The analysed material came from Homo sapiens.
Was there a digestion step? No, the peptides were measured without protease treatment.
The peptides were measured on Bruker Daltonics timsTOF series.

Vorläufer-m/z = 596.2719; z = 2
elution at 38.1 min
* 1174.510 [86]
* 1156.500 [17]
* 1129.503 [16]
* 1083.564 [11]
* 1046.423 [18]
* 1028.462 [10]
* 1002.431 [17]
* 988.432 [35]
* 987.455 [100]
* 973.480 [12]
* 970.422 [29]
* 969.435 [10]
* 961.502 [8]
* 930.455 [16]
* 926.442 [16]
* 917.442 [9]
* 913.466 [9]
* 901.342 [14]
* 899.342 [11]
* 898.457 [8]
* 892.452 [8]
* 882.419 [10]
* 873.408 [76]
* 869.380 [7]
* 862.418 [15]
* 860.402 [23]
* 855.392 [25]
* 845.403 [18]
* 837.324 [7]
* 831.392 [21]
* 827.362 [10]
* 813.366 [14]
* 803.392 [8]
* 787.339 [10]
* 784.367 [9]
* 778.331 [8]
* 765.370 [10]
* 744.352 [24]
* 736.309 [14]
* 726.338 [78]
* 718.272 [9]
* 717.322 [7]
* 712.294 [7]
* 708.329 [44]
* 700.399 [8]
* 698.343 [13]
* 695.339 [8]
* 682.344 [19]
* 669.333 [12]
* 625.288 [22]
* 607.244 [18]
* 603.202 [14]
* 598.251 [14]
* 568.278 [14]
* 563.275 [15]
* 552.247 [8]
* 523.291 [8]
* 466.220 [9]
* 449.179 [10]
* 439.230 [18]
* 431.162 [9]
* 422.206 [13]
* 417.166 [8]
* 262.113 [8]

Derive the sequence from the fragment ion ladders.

For precursor m/z 596.2719 and charge 2+: neutral mass 1190.529 Da.

b series, read from the N-terminus, starting from a proton (1.007):
b ion 439.230: +438.223 = residues left unassigned
b ion 568.278: +129.048 = E
b ion 625.288: +57.010 = G
b ion 726.338: +101.050 = T
b ion 873.408: +147.070 = F
b ion 987.455: +114.047 = N
(MH+ - H2O) less the final b ion: 186.07 = W

The steps fix (438.223 Da)EGTFNW, where a mass stands for residues that they leave open.

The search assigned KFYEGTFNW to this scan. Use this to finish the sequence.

438.223 Da is KFY, whose residues add up to 438.227.
Peptide mass: 1190.540 Da (calculated).

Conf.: high
Fragment matches:
987.455: b8
726.338: b6
873.408: b7
708.329: b6-H2O
970.422: b8-NH3
855.392: b7-H2O
625.288: b5
1046.423: y8-NH3
607.244: y5-NH3
439.230: b3
845.403: a7
736.309: y6-NH3
568.278: b4
422.206: b3-NH3
698.343: a6
899.342: y7-NH3
969.435: b8-H2O
449.179: y3-NH3
466.220: y3
262.113: internal-FN